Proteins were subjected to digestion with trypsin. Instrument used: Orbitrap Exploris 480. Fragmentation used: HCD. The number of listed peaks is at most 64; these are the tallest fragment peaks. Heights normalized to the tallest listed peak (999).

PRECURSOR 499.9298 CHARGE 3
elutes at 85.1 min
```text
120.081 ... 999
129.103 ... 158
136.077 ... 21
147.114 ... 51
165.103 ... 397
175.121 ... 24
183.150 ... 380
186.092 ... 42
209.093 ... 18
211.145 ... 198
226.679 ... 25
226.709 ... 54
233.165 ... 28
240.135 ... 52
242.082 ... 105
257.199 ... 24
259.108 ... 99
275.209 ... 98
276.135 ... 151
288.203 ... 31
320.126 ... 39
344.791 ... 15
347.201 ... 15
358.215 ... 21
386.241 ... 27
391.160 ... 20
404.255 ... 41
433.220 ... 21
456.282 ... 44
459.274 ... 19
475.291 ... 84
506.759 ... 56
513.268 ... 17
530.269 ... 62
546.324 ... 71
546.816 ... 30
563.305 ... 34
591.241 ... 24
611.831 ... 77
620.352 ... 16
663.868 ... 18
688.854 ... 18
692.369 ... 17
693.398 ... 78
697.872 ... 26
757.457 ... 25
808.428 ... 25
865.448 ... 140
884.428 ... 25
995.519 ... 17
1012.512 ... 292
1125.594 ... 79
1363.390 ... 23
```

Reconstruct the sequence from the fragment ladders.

Precursor neutral mass is 1496.768 Da (m/z 499.9298, charge state 3+).

The y series is read from the C-terminus and starts from water plus a proton (19.018):
y1 147.114: +128.096 = K
y2 275.209: +128.095 = K
y3 404.255: +129.046 = E
y4 475.291: +71.036 = A
y5 546.324: +71.033 = A
y6 693.398: +147.074 = F
y7 808.428: +115.030 = D
y8 865.448: +57.020 = G
y9 1012.512: +147.064 = F
y10 1125.594: +113.082 = L/I
Last y ion to MH+: 372.18 = a stretch of undetermined residues

Result: <gap 372.18>LFGDFAAEKK, incomplete where a mass is shown. Each L may be isoleucine.

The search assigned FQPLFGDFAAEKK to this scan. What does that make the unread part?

The gap of 372.18 is FQP, calculated 372.180.
The whole peptide comes to 1496.766 Da, against 1496.768 measured.

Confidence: very strong, 99%
Ion assignments:
ion	m/z
imm. F	120.08
y1-H2O	129.10
y1	147.11
internal PL-CO	183.15
internal PL	211.15
y2-H2O	257.20
b2-NH3	259.11
y2	275.21
b2	276.14
internal FGD	320.13
y6 2+	347.20
internal PLF	358.22
y3-H2O	386.24
y3	404.26
y8 2+	433.22
y4	475.29
y9 2+	506.76
y5	546.32
y10 2+	563.31
y11 2+	611.83
y6	693.40
y7	808.43
y8	865.45
y9	1012.51
y10	1125.59